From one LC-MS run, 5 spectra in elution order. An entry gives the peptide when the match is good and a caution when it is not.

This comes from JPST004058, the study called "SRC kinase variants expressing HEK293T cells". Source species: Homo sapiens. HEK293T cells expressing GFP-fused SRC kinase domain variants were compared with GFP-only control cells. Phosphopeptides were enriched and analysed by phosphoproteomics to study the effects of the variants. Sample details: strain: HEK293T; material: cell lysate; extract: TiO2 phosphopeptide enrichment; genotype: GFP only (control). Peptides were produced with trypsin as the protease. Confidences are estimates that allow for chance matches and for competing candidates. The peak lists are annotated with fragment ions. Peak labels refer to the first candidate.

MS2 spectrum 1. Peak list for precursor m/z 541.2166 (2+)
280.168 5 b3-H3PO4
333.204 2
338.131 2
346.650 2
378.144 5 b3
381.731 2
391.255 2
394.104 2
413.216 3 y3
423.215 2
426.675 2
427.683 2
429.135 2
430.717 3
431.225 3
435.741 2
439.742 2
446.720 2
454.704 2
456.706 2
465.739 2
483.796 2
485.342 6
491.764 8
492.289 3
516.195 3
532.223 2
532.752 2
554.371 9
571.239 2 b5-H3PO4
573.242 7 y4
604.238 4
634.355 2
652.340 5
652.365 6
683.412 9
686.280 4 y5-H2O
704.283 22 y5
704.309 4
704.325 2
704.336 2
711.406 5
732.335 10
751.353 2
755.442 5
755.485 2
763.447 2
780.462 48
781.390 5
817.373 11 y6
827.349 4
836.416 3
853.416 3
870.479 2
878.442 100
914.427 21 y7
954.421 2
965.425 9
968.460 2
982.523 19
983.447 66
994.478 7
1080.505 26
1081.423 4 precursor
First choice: S(ph)PIMC(cam)HEK
Certainty: 0.99
PTMs: phosphorylation on S1 and carbamidomethylation on C5 | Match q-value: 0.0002 | Protein match: Mineralocorticoid receptor (NR3C2, P08235) | Organism: Homo sapiens | Precursor neutral mass: 1080.419 Da | Order not shown by the fragments: H6-K8

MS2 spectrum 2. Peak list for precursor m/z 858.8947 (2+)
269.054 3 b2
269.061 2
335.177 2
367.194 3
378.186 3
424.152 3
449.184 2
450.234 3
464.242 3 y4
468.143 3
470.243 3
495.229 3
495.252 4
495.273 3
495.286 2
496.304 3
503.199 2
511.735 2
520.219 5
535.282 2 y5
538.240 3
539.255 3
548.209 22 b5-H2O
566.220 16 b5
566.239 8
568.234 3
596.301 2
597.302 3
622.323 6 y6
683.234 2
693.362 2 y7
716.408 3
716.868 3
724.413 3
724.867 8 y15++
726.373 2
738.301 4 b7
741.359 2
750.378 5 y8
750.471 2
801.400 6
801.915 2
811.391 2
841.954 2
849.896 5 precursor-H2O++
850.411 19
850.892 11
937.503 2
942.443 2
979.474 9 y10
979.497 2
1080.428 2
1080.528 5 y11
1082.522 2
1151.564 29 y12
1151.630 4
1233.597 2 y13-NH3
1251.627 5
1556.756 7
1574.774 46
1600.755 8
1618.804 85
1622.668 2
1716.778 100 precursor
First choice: TS(ph)PTVATQTGASATSTR
Certainty: 0.85
Runners-up: T(ph)SPTVATQTGASATSTR [0.10]
PTMs: phosphorylation on S2 | Protein match: Protein FAM117B (FAM117B, Q6P1L5) | Organism: Homo sapiens | Precursor neutral mass: 1715.775 Da | Order not shown by the fragments: T1-S2, P3-V5, Q8-T9, T14-R17

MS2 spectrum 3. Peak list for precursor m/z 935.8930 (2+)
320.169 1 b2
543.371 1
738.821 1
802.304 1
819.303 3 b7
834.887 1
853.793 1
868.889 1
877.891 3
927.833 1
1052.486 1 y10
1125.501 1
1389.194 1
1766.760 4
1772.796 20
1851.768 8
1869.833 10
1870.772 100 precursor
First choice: RYS(ph)SSGTPSSAS(ph)PALSR
Certainty: 0.10
Runners-up: RYSS(ph)SGTPSSAS(ph)PALSR [0.05]; RYSSSGT(ph)PSSAS(ph)PALSR [0.05]; RYSSS(ph)GTPSSAS(ph)PALSR [0.05]
Precursor neutral mass: 1869.771 Da

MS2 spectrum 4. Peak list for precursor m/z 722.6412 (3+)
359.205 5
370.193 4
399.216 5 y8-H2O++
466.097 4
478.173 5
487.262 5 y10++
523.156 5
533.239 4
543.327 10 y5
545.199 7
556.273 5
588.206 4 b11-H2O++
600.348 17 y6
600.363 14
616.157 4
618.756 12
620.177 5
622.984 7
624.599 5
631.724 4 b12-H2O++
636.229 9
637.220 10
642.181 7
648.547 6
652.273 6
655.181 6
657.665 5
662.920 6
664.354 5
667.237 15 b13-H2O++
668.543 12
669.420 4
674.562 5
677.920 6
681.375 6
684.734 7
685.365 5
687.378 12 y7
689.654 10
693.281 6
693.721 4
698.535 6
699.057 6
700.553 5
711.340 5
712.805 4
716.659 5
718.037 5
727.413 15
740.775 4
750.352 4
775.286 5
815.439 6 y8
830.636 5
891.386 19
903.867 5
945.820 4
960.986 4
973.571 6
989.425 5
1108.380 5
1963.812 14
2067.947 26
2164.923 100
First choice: RY(ph)SGDSDSSASSAQSGPLGTR
Certainty: 0.20
Runners-up: RYSGDSDSSAS(ph)SAQSGPLGTR [0.15]; RYSGDSDS(ph)SASSAQSGPLGTR [0.10]; RYSGDSDSS(ph)ASSAQSGPLGTR [0.10]
Precursor neutral mass: 2164.902 Da

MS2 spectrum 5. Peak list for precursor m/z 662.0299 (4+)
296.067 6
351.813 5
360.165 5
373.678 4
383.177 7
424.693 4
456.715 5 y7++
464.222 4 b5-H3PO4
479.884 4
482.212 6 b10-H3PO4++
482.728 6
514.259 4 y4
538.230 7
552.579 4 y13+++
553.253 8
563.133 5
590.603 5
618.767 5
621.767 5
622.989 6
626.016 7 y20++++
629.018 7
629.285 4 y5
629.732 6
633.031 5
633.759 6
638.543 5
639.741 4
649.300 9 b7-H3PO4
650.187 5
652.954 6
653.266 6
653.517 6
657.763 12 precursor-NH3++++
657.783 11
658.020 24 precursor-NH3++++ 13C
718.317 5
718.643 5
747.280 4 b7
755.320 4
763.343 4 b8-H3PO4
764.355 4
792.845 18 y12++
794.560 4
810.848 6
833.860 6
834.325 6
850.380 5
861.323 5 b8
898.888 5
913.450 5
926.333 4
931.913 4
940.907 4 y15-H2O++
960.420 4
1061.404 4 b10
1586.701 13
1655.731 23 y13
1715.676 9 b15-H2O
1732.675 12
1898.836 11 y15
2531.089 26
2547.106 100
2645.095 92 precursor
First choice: GSHIS(ph)QGNEAEEREEPWDHTEK
Certainty: 0.45
Runners-up: GS(ph)HISQGNEAEEREEPWDHTEK [0.40]
Protein match: BRCA1-A complex subunit RAP80 (UIMC1, Q96RL1) | Organism: Homo sapiens | Precursor neutral mass: 2644.090 Da